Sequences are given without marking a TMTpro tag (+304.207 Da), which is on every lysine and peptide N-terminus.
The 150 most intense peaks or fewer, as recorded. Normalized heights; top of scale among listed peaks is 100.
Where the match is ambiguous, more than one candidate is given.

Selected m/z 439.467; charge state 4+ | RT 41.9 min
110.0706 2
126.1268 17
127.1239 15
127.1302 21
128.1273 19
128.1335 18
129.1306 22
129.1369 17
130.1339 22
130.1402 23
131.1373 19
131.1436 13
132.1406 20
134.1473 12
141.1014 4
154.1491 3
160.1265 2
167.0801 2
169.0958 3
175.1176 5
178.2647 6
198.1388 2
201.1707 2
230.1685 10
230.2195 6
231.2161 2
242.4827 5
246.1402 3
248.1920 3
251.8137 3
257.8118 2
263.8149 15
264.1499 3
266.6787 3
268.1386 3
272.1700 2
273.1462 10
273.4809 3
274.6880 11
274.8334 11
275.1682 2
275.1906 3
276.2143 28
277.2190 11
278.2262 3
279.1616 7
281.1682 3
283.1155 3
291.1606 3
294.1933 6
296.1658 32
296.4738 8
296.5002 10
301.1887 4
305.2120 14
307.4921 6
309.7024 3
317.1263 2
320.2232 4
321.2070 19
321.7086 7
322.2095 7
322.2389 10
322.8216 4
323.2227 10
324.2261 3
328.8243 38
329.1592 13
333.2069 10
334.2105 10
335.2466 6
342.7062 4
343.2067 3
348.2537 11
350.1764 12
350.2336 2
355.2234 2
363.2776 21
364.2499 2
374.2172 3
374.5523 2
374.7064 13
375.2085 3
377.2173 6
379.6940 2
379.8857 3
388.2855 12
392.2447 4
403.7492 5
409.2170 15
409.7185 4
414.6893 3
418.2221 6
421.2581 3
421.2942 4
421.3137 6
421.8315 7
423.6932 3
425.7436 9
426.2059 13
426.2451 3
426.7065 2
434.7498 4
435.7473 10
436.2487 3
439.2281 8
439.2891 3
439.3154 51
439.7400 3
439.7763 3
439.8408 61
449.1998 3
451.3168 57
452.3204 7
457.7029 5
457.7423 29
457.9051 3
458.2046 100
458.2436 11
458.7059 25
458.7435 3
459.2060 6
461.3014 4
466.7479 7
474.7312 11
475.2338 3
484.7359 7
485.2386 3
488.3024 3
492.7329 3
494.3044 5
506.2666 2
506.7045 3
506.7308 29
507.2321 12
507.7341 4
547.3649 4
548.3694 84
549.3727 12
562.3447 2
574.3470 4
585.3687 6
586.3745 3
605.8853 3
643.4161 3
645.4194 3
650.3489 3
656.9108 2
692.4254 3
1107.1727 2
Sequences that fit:
- ARS[Phospho]M[Oxidation]S[Phospho]PPPK - confident, 98%
Matched intensity: 45%
Backbone bonds with an ion: 6 of 8
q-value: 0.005
Observed mass: 1753.839 Da
Order taken from the database: A1-R2, S5-P6
Labelled peaks:
tag reporter	126.1268
tag reporter	127.1239
tag reporter	127.1302
tag reporter	128.1273
tag reporter	128.1335
tag reporter	129.1306
tag reporter	129.1369
tag reporter	130.1339
tag reporter	130.1402
tag reporter	131.1373
tag reporter	131.1436
tag reporter	132.1406
tag reporter	134.1473
b2++	266.6787
y2++	274.6880
y2++ isotope	275.1906
b3-H3PO4++	301.1887
cleaved tag	305.2120
a1	348.2537
b3++	350.1764
b4-H3PO4++	374.7064
b4-H3PO4++ isotope	375.2085
b4-H2O++	414.6893
b4++	423.6932
y1	451.3168
y1 isotope	452.3204
b5-H3PO4++	458.2046
b5-H3PO4++ isotope	458.7059
b5-H3PO4++ 2nd isotope	459.2060
b6-H3PO4++	506.7308
b6-H3PO4++ isotope	507.2321
b6-H3PO4++ 2nd isotope	507.7341
y2	548.3694
y2 isotope	549.3727
y3	645.4194

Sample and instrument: Experimental condition: fraction: 5. Proteolysis: trypsin. The fragments were produced by HCD.